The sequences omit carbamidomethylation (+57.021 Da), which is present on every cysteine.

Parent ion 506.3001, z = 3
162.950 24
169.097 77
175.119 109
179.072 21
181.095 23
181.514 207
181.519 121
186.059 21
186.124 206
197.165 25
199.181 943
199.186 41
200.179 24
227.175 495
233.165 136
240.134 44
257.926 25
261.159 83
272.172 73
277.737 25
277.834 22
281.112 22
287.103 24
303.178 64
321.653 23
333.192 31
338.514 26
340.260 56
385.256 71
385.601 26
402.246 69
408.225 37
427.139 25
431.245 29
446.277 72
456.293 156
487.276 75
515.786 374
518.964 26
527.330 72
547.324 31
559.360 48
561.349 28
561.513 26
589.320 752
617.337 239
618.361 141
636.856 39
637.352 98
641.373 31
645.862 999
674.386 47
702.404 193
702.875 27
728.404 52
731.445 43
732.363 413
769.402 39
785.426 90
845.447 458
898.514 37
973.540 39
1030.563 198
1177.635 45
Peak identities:
175.119: y1
303.178: y2
402.246: y3
617.337: y5
732.363: y6
845.447: y7
973.540: y8
487.276: y8^2
1030.563: y9
515.786: y9^2
1177.635: y10
589.320: y10^2
645.862: y11^2
702.404: y12^2
227.175: b2
340.260: b3
636.856: y11-H2O^2
637.352: y11-NH3^2
199.181: a2
186.124: internal GK
233.165: internal LF-CO
261.159: internal LF
333.192: internal FGK
446.277: internal LFGK
Top hit: LLLFGKLDSQVQR (confidence 0.99)
Modified residues: none | Calculated monoisotopic mass: 1515.8773 Da | Bonds covered: 11 of 12 | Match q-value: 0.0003 | Order not fixed by the main ion series: S9-Q10
Further peaks fit a co-eluting peptide: APPAAPLLGSNAALPR/3 at m/z 505.96, with b2 169.097, y2 272.172, y3 385.256, b5 408.225, y4 456.293, y5 527.330, b7 618.361, y6 641.373, y7 728.404, b8 731.445, y8 785.426, y9 898.514

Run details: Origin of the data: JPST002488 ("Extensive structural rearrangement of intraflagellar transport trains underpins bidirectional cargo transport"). Origin (species): Chlamydomonas reinhardtii. The protein sample was treated with trypsin for digestion. These spectra were measured on Orbitrap Eclipse.